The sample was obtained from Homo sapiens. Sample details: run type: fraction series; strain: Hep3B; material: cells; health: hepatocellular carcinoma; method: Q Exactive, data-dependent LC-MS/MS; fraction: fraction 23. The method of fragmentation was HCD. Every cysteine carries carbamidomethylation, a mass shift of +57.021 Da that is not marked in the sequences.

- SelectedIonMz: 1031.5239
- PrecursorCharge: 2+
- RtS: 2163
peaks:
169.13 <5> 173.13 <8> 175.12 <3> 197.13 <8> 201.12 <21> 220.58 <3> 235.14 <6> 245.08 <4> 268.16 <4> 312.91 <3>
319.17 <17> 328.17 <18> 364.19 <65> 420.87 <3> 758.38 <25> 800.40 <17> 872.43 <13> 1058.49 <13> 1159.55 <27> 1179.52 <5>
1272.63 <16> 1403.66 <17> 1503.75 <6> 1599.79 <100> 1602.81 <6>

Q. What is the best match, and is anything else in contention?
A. SLYVPVMITWNPHWYR, confident, 99%

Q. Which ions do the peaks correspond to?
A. internal VP-CO 169.13 | a2 173.13 | y1 175.12 | internal VP 197.13 | b2 201.12 | internal PVM 328.17 | b3 364.19 | y5 758.38 | y12++ 800.40 | y7 1058.49 | y8 1159.55 | y9 1272.63 | y10 1403.66 | y12 1599.79

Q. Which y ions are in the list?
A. y1, y5, y7, y8, y9, y10 and y12.